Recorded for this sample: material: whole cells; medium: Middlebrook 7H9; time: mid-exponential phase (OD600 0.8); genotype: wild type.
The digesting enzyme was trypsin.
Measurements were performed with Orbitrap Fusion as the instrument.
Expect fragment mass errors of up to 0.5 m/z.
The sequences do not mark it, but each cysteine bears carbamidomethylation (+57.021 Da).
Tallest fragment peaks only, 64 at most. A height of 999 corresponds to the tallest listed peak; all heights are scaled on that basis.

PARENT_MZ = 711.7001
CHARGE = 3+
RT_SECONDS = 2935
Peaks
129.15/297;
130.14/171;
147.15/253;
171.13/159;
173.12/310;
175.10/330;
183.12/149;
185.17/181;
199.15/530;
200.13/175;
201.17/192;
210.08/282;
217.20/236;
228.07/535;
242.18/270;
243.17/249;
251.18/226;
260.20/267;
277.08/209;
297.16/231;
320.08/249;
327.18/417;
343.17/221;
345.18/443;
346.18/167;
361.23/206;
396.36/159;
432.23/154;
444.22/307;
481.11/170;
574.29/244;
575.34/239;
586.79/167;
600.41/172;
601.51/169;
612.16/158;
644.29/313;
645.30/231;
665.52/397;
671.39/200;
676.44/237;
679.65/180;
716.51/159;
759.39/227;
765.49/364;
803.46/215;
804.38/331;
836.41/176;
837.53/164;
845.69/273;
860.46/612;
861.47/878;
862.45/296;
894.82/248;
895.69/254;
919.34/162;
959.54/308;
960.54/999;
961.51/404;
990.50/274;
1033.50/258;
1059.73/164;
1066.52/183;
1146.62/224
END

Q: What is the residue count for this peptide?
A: Residues: 21.

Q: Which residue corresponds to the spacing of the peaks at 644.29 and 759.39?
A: The spacing comes out at 115.10. That corresponds to aspartate (D), residue mass 115.03.

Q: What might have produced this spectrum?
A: GSTVVCTVTGNGLKDPDTALK
P(correct): 99%

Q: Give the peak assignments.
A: 147.15 -> y1+ | 173.12 -> b4++ | 228.07 -> b3-H2O+ | 242.18 -> y2-H2O+ | 260.20 -> y2+ | 327.18 -> b4-H2O+ | 345.18 -> b4+ | 432.23 -> y4+ | 444.22 -> b5+ | 586.79 -> y11++ | 644.29 -> y6+ | 665.52 -> y13++ | 759.39 -> y7+ | 765.49 -> y15++ | 804.38 -> b8+ | 836.41 -> y16-H2O++ | 845.69 -> y16++ | 894.82 -> y17++

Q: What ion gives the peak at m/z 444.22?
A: m/z 444.22 corresponds to b5+, i.e. the first 5 residues (GSTVV), charge 1+.

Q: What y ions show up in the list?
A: y1, y2, y4, y6, y7, y11, y13, y15, y16 and y17.